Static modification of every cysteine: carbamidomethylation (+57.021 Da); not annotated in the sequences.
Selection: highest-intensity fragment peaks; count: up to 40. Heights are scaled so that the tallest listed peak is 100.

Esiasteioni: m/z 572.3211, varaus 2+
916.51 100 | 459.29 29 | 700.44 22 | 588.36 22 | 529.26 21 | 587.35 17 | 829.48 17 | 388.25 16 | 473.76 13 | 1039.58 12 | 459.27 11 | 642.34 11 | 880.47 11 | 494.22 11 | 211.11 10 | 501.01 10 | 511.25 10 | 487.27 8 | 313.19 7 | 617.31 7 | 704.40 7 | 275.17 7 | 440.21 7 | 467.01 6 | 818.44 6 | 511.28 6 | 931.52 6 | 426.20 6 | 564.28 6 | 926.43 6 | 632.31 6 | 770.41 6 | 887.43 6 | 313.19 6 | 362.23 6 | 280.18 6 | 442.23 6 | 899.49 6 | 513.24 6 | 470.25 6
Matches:
- NISELQALQK | very high, 99%
Modifications: none; Formula: C49H86N14O17; Calculated monoisotopic mass: 1142.6295 Da; Precursor mass error: -1.7 ppm; Cleavages seen: 7 of 9; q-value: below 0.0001; Order not fixed by the main ion series: N1-I2, Q9-K10
Labelled peaks:
275.17: y2
388.25: y3
459.29: y4
587.35: y5
700.44: y6
829.48: y7
916.51: y8
899.49: y8-NH3
211.11: b2-NH3
426.20: b4-H2O
313.19: int. LQA
442.23: int. ELQA

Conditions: Source organism: Schizosaccharomyces pombe 927. The sample: material: mitochondria; extract: anti-cMyc immunoprecipitate. Peptides were generated by digestion with trypsin. The mass spectrometer was timsTOF Pro.